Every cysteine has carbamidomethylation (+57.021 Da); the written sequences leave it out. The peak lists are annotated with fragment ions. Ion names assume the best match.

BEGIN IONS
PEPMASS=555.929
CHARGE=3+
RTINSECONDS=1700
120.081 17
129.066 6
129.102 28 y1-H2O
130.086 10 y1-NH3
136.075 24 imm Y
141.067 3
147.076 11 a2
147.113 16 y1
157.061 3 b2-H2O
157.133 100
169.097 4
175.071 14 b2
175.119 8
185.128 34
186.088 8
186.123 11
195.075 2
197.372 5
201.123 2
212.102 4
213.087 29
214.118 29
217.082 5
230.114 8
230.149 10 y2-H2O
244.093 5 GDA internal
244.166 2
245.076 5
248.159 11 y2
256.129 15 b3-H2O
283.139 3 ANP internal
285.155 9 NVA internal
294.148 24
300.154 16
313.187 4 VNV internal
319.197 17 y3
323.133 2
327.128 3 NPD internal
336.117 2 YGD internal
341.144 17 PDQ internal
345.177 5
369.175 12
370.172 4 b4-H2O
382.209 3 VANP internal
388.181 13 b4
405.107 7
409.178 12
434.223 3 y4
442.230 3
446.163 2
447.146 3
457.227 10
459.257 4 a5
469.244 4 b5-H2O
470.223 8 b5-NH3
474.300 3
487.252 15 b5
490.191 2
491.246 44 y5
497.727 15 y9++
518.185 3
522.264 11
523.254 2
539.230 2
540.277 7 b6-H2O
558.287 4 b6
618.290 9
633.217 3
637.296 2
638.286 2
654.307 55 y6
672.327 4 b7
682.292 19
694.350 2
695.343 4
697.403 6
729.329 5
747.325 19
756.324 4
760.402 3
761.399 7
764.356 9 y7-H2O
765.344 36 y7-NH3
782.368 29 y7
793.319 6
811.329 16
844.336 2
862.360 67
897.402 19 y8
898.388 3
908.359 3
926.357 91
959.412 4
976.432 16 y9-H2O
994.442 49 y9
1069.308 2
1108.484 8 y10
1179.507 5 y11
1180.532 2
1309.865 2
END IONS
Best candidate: SSVNVANPDQYGDATK, very high
Mods: none
Monoisotopic mass: 1664.7642 Da
From protein: DUF1760-domain-containing protein (SMACR_06706, A0A8S8ZS71)
Residues: 186-201
Species: Sordaria macrospora
Neutral mass: 1664.765 Da

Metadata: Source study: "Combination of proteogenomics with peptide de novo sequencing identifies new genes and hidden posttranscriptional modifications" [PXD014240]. Species sampled: Sordaria macrospora. Experimental condition: strain: R19027 (wild type); genotype: wild type; genome: PRJNA391581; material: mycelium; time: 7 days; medium: BMM liquid medium; method: trypsin digestion, pH 8. Digestion protease: trypsin.